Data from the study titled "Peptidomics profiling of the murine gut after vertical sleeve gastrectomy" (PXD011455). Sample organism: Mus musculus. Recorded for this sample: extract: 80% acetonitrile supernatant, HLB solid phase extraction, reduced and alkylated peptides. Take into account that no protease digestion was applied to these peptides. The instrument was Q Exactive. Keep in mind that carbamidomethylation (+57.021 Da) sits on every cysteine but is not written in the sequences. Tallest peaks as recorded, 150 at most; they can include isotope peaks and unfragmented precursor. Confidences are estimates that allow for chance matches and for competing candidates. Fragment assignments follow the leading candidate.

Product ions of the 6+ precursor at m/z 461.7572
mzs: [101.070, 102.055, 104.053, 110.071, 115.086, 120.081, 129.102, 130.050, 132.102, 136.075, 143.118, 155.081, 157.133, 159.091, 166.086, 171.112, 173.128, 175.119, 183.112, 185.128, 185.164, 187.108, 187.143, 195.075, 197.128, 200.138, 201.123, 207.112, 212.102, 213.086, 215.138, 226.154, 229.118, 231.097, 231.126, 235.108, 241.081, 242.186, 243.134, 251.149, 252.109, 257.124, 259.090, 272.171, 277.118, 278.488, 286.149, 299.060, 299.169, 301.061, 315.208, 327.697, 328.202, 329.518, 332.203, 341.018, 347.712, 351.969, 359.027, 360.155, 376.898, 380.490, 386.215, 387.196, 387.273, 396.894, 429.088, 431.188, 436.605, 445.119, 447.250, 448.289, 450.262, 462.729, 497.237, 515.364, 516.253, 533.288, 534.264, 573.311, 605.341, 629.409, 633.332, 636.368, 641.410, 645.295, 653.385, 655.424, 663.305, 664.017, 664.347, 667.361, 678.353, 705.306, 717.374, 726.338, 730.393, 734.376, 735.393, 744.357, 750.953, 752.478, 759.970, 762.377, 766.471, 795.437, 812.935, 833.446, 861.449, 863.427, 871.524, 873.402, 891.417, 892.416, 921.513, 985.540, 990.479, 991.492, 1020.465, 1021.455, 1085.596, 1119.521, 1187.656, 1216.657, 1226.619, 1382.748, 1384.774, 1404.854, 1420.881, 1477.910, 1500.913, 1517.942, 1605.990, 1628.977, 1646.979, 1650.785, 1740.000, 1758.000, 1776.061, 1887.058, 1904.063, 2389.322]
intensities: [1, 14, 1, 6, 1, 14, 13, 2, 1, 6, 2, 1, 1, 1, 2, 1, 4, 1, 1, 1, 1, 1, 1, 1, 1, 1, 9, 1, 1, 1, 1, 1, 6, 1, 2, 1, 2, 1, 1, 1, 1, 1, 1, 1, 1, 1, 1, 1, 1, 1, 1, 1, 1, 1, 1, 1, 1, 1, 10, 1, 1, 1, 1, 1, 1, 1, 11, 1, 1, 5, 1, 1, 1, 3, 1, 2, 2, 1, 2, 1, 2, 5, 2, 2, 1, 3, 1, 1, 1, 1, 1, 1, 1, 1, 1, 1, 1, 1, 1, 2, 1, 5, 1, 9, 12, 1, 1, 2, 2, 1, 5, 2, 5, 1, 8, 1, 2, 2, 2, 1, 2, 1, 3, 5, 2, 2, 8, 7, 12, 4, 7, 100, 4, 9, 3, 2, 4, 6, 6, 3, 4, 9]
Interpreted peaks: 132.102 y(1)+; 387.273 y(3)+; 515.364 y(4)+; 629.409 y(5)+; 315.208 y(5)++; 766.471 y(6)+; 1420.881 y(12)+; 1517.942 y(13)+; 1646.979 y(14)+; 229.118 b(2)+; 633.332 b(5)+; 762.377 b(6)+; 861.449 b(7)+; 990.479 b(8)+; 1119.521 b(9)+; 667.361 b(17)+++; 1500.913 y(13)-NH3+; 750.953 y(13)-NH3++; 1628.977 y(14)-H2O+; 1758.000 y(15)-H2O+; 1887.058 y(16)-H2O+; 744.357 b(6)-H2O+; 201.123 a(2)+; 605.341 a(5)+; 833.446 a(7)+; 143.118 GL-CO internal; 155.081 PG internal; 171.112 GL internal; 231.097 EE-CO internal; 241.081 EE-H2O internal; 242.186 LK internal; 252.109 HN internal; 259.090 EE internal; 277.118 EF internal; 286.149 RE internal; 387.196 TRE internal; 534.264 EFTR internal; 102.055 Imm-E; 110.071 Imm-H; 120.081 Imm-F
Possible identities: {"VEFTREVEEEPGLRSLKHNKRVL": "very high, 99%"}
Error: +0.4 ppm
Matched intensity: 55%
Bond coverage: 13 of 22
From protein: Hypoxia up-regulated protein 1 (Hyou1, Q9JKR6)
Protein positions: 447-469
Measured neutral mass: 2764.500 Da
Residues whose order the peaks leave open: V1-E2, F3-R5, G12-K17, R21-V22